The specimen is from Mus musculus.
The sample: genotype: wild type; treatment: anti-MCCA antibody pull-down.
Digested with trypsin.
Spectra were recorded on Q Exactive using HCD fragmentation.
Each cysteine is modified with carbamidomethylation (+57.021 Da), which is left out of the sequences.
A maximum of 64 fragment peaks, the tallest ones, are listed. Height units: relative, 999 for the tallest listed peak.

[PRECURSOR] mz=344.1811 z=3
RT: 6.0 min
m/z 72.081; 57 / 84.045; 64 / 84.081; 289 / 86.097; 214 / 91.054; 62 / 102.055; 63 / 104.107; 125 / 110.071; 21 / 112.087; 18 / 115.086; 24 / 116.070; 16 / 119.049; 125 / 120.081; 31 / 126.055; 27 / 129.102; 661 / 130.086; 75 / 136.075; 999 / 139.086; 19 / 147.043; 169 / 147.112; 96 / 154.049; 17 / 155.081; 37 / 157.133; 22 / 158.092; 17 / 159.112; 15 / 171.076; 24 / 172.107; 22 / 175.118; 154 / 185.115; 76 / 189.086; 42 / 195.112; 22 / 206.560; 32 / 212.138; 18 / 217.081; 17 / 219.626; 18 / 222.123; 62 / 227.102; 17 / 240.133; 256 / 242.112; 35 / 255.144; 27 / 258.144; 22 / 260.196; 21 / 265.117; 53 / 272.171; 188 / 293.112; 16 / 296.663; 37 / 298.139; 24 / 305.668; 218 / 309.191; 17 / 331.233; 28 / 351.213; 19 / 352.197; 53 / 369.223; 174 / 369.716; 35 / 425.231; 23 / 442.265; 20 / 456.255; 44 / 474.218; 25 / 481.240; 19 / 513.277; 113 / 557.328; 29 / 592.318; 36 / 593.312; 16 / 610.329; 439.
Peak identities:
- y1, 175.118
- y2, 272.171
- y3, 369.223
- y3^2+, 185.115
- y4, 456.255
- y5, 513.277
- y6, 610.329
- y6^2+, 305.668
- y7^2+, 369.716
- b2, 293.112
- y1-NH3, 158.092
- y2-NH3, 255.144
- y3-H2O, 351.213
- y3-NH3, 352.197
- y4-H2O^2+, 219.626
- y6-H2O, 592.318
- y6-H2O^2+, 296.663
- y8-H2O^2+, 425.231
- a2, 265.117
- PG internal, 155.081
- PP internal, 195.112
- EK-H2O internal, 240.133
- PGS internal, 242.112
- EK internal, 258.144
- imm. E-H2O, 84.045
- imm. K-NH3, 84.081
- imm. E, 102.055
- imm. R-NH3, 112.087
- imm. Y, 136.075
Suggested sequence: YEKPGSPPR 99%
Modifications: none | Formula: C46H71N13O14 | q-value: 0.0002 | Protein: Fibronectin (Fn1, P11276) | Species: Mus musculus | Precursor neutral mass: 1029.521 Da | Order not fixed by the main ion series: Y1-E2